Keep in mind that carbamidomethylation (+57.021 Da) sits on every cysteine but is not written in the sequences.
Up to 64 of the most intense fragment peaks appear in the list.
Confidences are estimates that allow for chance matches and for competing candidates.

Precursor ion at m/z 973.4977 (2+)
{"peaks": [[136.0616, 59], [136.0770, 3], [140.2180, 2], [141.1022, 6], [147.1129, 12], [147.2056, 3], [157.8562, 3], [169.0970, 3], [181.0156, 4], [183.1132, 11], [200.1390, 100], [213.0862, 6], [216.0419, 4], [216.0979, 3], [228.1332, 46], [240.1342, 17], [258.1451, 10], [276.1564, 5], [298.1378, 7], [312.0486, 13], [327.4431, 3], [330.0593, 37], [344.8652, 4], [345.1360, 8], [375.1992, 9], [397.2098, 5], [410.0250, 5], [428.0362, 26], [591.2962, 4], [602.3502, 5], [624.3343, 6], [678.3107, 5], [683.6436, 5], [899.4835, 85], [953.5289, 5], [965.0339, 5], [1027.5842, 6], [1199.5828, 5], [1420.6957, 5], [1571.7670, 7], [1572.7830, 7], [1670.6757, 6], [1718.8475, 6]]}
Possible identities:
#1 NIFSGAEEAKPAEVQVEK: fairly confident, 90%
Calculated mass: 1944.9793 Da | Cleavages seen: 8 of 17 | Precursor neutral mass: 1944.981 Da
Assigned peaks:
147.1129  y1
276.1564  y2
602.3502  y5
899.4835  y8
1027.5842  y9
1718.8475  y16
228.1332  b2
375.1992  b3
1571.7670  b15
258.1451  y2-H2O
200.1390  a2
141.1022  int PA-CO
169.0970  int PA
216.0979  int SGA
298.1378  int PAE
397.2098  int PAEV
624.3343  int PAEVQV
1572.7830  b15 isotope

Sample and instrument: The proteins had been digested by trypsin.